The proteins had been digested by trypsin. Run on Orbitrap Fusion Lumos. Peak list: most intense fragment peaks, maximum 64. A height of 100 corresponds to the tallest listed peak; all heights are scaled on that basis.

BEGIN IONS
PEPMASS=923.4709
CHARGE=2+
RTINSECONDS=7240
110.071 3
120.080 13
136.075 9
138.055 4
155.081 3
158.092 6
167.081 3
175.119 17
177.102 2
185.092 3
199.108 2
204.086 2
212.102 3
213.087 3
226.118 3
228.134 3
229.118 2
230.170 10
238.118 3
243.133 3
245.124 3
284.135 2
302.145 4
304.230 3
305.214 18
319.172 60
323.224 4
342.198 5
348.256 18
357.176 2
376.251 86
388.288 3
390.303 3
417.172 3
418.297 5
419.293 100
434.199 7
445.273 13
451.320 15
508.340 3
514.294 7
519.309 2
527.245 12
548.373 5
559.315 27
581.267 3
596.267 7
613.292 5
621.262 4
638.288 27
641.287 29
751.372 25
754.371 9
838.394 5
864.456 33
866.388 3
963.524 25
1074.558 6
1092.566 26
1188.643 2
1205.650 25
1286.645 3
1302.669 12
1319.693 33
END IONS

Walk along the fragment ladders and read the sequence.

Precursor at m/z 923.4709 and 2+, hence neutral mass 1844.927 Da.

y ladder as read from the C-terminus, with water plus a proton (19.018) as the base:
y1 175.119: +156.101 = R
y3 319.172: +144.053 = a gap, perhaps G + S
y4 434.199: +115.027 = D
y5 581.267: +147.068 = F
y6 638.288: +57.021 = G
y7 751.372: +113.084 = L/I
y8 864.456: +113.084 = L/I
y9 963.524: +99.068 = V
y10 1092.566: +129.042 = E
y11 1205.650: +113.084 = L/I
y12 1319.693: +114.043 = N
Intact peptide (MH+) less the final y ion: 526.24 = residues left unassigned

b ladder as read from the N-terminus, with a proton (1.007) as the base:
b1 376.251: +375.244 = A with the terminal +304.21
b2 527.245: +150.994 = C(+47.98)
b3 641.287: +114.042 = N
b4 754.371: +113.084 = L/I

From these steps alone: [TMTpro]-AC[Trioxidation]NLEVLLGFD<144.053>R. Read L as L or I.

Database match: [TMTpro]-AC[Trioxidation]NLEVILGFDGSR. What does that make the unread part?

- GS: calculated 144.053, observed 144.053
Calculated mass 1844.926 Da; observed 1844.927 Da.

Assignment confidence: 0.90
Peak labels: 175.119 -> y1 +R, 319.172 -> y3 +GS, 434.199 -> y4 +D, 581.267 -> y5 +F, 638.288 -> y6 +G, 751.372 -> y7 +L, 864.456 -> y8 +I, 963.524 -> y9 +V, 1092.566 -> y10 +E, 1205.650 -> y11 +L, 1319.693 -> y12 +N, 376.251 -> b1 +[TMTpro]-A, 527.245 -> b2 +C[Trioxidation], 641.287 -> b3 +N, 754.371 -> b4 +L, 158.092 -> y1-NH3, 245.124 -> y2-NH3, 302.145 -> y3-NH3, 417.172 -> y4-NH3, 621.262 -> y6-NH3, 1074.558 -> y10-H2O, 1302.669 -> y12-NH3, 866.388 -> b5-NH3, 348.256 -> a1, 613.292 -> a3, 228.134 -> internal-NL, 229.118 -> internal-EV, 243.133 -> internal-LE, 357.176 -> internal-NLE, 120.080 -> Imm-F, 305.214 -> cleaved tag